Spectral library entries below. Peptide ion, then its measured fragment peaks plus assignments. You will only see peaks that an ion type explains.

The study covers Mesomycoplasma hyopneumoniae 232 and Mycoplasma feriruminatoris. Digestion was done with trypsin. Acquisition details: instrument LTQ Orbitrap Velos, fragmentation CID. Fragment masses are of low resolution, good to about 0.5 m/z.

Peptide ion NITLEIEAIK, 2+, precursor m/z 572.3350
• 200.12 → 176 "a2"
• 228.08 → 146 "b2"
• 311.19 → 46 "b3-H2O"
• 329.18 → 41 "b3"
• 331.27 → 21 "y3"
• 424.28 → 70 "b4-H2O"
• 449.81 → 39 "y8-H2O²⁺"
• 460.32 → 52 "y4"
• 506.46 → 24 "y9-H2O²⁺"
• 702.47 → 228 "y6"
• 703.44 → 37 "y6 M+1"
• 815.55 → 231 "y7"
• 816.55 → 43 "y7 M+1"
• 898.58 → 33 "y8-H2O"
• 916.58 → 1000 "y8"
• 917.57 → 220 "y8 M+1"
• 997.58 → 43 "b9"
• 998.62 → 17 "b9 M+1"
Assignment confidence: firm

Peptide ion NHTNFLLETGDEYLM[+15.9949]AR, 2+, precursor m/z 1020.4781
• 597.20 → 181 "b5-NH3"
• 614.28 → 216 "b5"
• 669.36 → 187 "y5"
• 709.30 → 121 "b6-H2O"
• 710.35 → 275 "b6-NH3"
• 727.41 → 359 "b6"
• 728.34 → 145 "b6 M+1"
• 798.38 → 356 "y6"
• 799.42 → 158 "y6 M+1"
• 822.43 → 129 "b7-H2O"
• 823.44 → 285 "b7-NH3"
• 824.49 → 133 "b7-NH3 M+1"
• 840.41 → 397 "b7"
• 952.45 → 171 "y8-H2O or b8-NH3"
• 969.49 → 420 "b8"
• 970.53 → 1000 "y8"
• 971.61 → 636 "y8 M+1"
• 1053.57 → 204 "b9-NH3"
• 1070.58 → 207 "b9"
• 1071.51 → 782 "y9"
• 1072.49 → 347 "y9 M+1"
• 1182.58 → 171 "y10-H2O"
• 1183.60 → 127 "y10-H2O M+1"
• 1200.62 → 883 "y10"
• 1201.51 → 425 "y10 M+1"
• 1242.65 → 128 "b11"
• 1313.66 → 854 "y11"
• 1314.63 → 566 "y11 M+1"
• 1426.74 → 426 "y12"
• 1427.78 → 242 "y12 M+1"
• 1573.74 → 170 "y13"
• 1687.90 → 310 "y14"
• 1688.84 → 255 "y14 M+1"
• 1788.95 → 324 "y15"
• 1789.93 → 283 "y15 M+1"
Assignment confidence: firm